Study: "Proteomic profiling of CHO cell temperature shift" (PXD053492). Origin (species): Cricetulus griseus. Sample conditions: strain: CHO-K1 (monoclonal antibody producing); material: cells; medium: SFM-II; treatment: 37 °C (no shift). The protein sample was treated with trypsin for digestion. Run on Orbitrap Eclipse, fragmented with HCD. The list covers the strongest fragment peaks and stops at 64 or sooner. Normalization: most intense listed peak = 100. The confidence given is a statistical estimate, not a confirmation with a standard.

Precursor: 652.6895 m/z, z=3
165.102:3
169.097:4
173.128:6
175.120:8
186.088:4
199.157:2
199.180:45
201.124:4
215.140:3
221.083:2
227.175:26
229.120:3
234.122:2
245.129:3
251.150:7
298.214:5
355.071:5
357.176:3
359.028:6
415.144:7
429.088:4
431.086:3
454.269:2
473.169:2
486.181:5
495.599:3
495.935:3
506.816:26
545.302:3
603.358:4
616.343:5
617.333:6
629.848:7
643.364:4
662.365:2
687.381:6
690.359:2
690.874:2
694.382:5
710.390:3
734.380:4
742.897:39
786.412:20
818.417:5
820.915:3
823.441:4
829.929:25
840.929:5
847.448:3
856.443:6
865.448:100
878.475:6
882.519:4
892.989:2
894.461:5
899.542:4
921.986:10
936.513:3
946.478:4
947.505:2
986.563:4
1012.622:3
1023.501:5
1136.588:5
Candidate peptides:
1) IIASSPEMDLPTVSALRR, 99%
Mass error: -2.2 ppm
Protein match: Pyrroline-5-carboxylate reductase (Pycr2, G3HV63)
Protein positions: 30-47
Species: Cricetulus griseus
Observed mass: 1955.047 Da
Peak labels:
m/z 865.448: y16(2+)
m/z 199.180: a2
m/z 742.897: y13(2+)
m/z 506.816: y9(2+)
m/z 227.175: b2
m/z 829.929: y15(2+)
m/z 786.412: y14(2+)
m/z 921.986: y17(2+)
m/z 175.120: y1
m/z 629.848: y11(2+)
m/z 856.443: y16-H2O(2+)
m/z 173.128: int. TV-CO
m/z 298.214: b3
m/z 882.519: y8-NH3
m/z 201.124: int. TV
m/z 734.380: y13-NH3(2+)
m/z 899.542: y8
m/z 820.915: y15-H2O(2+)
m/z 229.120: int. DL
m/z 1012.622: y9
m/z 454.269: b5-H2O
m/z 473.169: int. PEMD